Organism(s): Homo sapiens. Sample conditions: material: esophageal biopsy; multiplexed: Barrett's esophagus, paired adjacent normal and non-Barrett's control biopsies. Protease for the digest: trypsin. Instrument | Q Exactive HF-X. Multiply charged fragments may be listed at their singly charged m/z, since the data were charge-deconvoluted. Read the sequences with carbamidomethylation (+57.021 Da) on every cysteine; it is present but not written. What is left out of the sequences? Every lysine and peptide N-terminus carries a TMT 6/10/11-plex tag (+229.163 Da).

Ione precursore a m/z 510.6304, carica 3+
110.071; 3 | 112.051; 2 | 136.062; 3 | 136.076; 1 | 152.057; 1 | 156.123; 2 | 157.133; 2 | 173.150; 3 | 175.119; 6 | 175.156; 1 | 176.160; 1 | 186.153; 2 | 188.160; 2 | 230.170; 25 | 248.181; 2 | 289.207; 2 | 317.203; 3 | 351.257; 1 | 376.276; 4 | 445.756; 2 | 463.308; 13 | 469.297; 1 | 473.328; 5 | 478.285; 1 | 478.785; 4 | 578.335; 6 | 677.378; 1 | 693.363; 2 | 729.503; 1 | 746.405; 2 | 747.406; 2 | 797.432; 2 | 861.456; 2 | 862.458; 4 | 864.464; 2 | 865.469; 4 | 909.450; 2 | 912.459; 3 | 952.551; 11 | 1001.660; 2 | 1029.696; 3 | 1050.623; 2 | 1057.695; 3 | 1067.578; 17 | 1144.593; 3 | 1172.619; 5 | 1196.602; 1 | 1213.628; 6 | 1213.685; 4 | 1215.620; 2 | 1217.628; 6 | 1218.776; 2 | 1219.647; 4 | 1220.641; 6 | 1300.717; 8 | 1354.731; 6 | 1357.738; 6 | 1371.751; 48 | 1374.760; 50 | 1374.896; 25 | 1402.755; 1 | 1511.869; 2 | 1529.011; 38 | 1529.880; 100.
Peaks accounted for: y1+ +K = 376.28, y2+ +S = 463.31, y3+ +D = 578.34, y4+ +D = 693.36, y5+ +K = 1050.62, y6+ +Y = 1213.69, b1+ +S = 317.20, b4+ +YKD = 952.55, b5+ +D = 1067.58, a1+ = 289.21, precursor+ = 1529.88, Y immonium = 136.08, whole tag = 230.17
Proposed peptides:
1. SYKDDSK (confidence 0.90)
Molecular formula: C59[13C]12H115N12[15N]3O21
Calculated monoisotopic mass: 1528.8706 Da
Precursor mass error: -0.8 ppm
Explained intensity: 39%
From protein: Bcl-2-associated transcription factor 1 (BCLAF1, Q9NYF8)
Residues: 735-741
Taxon: Homo sapiens
Measured neutral mass: 1528.869 Da